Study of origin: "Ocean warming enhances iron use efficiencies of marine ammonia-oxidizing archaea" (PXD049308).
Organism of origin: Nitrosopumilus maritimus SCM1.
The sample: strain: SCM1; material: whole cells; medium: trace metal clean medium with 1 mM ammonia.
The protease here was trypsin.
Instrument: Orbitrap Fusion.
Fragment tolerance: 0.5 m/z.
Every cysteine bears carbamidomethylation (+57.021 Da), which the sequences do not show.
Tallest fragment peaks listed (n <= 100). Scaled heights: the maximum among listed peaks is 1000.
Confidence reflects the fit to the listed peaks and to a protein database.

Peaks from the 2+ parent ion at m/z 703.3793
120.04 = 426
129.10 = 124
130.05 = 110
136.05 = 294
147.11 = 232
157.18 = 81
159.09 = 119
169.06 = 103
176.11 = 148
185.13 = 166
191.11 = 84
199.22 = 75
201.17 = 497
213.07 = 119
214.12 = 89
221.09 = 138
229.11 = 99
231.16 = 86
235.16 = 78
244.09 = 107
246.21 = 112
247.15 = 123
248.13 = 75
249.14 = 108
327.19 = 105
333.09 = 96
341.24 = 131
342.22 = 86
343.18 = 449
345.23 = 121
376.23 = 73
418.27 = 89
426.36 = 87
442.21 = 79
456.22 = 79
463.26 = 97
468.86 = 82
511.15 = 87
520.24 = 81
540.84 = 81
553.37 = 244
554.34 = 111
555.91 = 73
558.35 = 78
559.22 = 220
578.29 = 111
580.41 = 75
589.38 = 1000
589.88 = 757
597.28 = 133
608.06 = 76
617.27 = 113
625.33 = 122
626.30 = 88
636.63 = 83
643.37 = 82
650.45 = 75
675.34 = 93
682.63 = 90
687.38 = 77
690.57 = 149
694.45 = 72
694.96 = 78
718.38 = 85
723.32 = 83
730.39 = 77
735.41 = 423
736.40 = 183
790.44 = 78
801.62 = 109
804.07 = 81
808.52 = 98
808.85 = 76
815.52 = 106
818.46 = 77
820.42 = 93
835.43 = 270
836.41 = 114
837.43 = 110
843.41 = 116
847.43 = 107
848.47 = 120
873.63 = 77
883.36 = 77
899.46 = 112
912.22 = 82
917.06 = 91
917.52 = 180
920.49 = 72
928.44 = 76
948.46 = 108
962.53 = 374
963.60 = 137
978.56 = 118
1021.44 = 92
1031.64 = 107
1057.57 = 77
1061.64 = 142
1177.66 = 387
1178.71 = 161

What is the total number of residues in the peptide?
A total of 12 residues.

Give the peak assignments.
147.11 -> y1 +K, 246.21 -> y2 +V, 343.18 -> y3 +P, 456.22 -> y4 +I, 553.37 -> y5 +P, 690.57 -> y6 +H, 540.84 -> y9^2 +DQF, 1177.66 -> y10 +P, 589.38 -> y10^2, 229.11 -> b2 +DI, 129.10 -> y1-H2O, 820.42 -> y7-NH3, 580.41 -> y10-H2O^2, 835.43 -> b7-H2O, 201.17 -> a2, 694.45 -> precursor-H2O^2, 120.04 -> immonium F, 554.34 -> y5 M+1, 836.41 -> b7-H2O M+1, 1178.71 -> y10 M+1

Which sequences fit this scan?
DIPDQFHPIPVK (firm)